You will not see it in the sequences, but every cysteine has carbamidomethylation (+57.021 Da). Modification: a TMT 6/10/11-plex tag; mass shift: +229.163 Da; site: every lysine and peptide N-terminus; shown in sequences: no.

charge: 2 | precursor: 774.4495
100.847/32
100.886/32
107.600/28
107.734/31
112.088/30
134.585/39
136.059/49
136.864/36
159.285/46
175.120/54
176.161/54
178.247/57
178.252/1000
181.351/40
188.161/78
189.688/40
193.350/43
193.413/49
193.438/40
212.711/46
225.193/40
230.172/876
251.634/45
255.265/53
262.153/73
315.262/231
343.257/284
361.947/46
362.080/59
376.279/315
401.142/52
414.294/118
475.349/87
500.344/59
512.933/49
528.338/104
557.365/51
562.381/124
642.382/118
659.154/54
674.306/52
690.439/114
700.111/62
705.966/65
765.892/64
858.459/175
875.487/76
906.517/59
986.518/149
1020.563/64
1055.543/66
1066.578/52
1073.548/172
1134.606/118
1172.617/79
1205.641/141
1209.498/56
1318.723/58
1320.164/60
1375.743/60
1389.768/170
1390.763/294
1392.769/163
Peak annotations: 376.279 [y1 +K]; 475.349 [y2 +V]; 562.381 [y3 +S]; 690.439 [y4 +Q]; 906.517 [y6 +SE]; 1020.563 [y7 +N]; 1134.606 [y8 +N]; 1205.641 [y9 +A]; 343.257 [b1 +L]; 414.294 [b2 +A]; 528.338 [b3 +N]; 642.382 [b4 +N]; 858.459 [b6 +SE]; 986.518 [b7 +Q]; 1073.548 [b8 +S]; 1172.617 [b9 +V]; 1055.543 [b8-H2O]; 315.262 [a1]; 500.344 [a3]; 230.172 [tag ion]
Peptide call: LANNSEQSVK (very strong)
Calculated monoisotopic mass: 1546.8721 Da | Bond coverage: 8 of 9 | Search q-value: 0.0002 | Protein: Methyl-accepting chemotaxis sensory transducer (Dhaf_4393, B8FVJ6) | Location: 313-322

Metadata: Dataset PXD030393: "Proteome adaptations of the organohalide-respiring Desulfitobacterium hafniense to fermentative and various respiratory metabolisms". Species sampled: Desulfitobacterium hafniense DCB-2. Digested with trypsin. Acquired on Orbitrap Fusion Lumos with HCD.